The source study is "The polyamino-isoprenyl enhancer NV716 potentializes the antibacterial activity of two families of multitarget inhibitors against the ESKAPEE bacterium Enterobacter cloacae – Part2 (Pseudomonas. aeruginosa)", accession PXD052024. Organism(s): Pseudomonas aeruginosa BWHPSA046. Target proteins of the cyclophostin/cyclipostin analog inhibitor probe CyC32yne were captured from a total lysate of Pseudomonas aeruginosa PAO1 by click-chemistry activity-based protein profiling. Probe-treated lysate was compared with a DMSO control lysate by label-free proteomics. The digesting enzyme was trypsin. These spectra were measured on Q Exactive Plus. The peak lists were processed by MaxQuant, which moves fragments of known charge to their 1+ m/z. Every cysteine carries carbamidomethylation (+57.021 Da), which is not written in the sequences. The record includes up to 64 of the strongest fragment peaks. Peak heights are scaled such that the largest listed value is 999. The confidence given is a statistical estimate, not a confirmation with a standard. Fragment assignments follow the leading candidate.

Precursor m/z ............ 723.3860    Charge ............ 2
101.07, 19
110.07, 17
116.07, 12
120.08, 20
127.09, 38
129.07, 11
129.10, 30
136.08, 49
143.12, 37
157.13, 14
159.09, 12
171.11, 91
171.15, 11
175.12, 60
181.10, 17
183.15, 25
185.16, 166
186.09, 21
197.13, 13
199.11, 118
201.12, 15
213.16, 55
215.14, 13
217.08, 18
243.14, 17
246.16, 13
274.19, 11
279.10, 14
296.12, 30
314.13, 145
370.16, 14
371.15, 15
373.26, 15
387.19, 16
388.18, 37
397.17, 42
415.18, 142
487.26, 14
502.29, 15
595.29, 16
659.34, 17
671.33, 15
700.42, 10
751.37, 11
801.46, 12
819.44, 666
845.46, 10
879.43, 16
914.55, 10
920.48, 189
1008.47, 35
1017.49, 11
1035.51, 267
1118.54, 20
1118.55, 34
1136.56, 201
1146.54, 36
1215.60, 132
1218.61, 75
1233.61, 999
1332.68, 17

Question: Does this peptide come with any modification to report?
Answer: None.

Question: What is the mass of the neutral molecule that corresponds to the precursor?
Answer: From (m/z − 1.00728) × 2 we get 1444.757 Da.

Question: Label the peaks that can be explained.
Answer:
* 136.08 = imm. Y
* 171.11 = int. PT-CO
* 175.12 = y1
* 181.10 = int. PT-H2O
* 185.16 = a2
* 197.13 = int. VP
* 199.11 = int. PT
* 213.16 = b2
* 217.08 = int. TD
* 274.19 = y2
* 296.12 = int. PTD-H2O
* 314.13 = int. PTD
* 371.15 = int. DTPG
* 373.26 = y3
* 415.18 = int. PTDT
* 819.44 = y7
* 920.48 = y8
* 1017.49 = y9-H2O
* 1035.51 = y9
* 1118.55 = y10-H2O
* 1136.56 = y10
* 1215.60 = y11-H2O
* 1233.61 = y11
* 1332.68 = y12

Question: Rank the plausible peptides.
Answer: IVPTDTPGYEVVR
Conf.: 0.99